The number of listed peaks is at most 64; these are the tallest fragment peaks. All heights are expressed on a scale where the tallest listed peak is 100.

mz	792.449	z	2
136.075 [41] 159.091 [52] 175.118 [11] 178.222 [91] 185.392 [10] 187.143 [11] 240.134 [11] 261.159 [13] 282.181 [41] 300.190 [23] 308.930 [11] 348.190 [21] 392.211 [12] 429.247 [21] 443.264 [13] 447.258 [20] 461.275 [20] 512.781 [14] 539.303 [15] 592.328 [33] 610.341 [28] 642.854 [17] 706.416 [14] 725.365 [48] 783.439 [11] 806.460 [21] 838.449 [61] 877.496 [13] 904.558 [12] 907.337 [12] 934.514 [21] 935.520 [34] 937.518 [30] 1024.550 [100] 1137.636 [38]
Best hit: VSIFLSVLDAHVQR
Probability correct: 99%
Modifications: none | Chemical formula: C72H118N20O20 | Theoretical neutral mass: 1582.8831 Da | Share of listed intensity explained: 56% | Bond coverage: 9 of 13 | Source protein: Phosphatidylserine decarboxylase proenzyme (psd, A0QQS6) | Residues: 108-121 | Neutral mass: 1582.883 Da | Order not fixed by the main ion series: V1-I3, H11-Q13
Identified fragments: 175.118: y(1) +R; 539.303: y(4) +HVQ; 610.341: y(5) +A; 725.365: y(6) +D; 838.449: y(7) +L; 937.518: y(8) +V; 1024.550: y(9) +S; 512.781: y(9)++; 1137.636: y(10) +L; 642.854: y(11)++ +F; 300.190: b(3) +VSI; 447.258: b(4) +F; 282.181: b(3)-H2O; 429.247: b(4)-H2O; 783.439: p-H2O++; 261.159: int IF; 348.190: int SIF; 461.275: int SIFL

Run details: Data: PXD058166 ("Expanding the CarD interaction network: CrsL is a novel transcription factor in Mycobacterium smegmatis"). The biological material was derived from Mycolicibacterium smegmatis. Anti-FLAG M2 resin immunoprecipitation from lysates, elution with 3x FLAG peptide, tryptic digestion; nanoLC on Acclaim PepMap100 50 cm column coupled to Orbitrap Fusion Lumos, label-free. Sample details: material: cells; genotype: ApeB-FLAG; treatment: anhydrotetracycline induction; dose: 10 ng/mL anhydrotetracycline; time: stationary phase (24 h); medium: Middlebrook 7H9 with 0.2% glycerol and 0.05% Tween 80; extract: anti-FLAG immunoprecipitation eluate. Digestion protease: trypsin. The peptide ions were fragmented by HCD; the mass spectrometer was Orbitrap Fusion Lumos.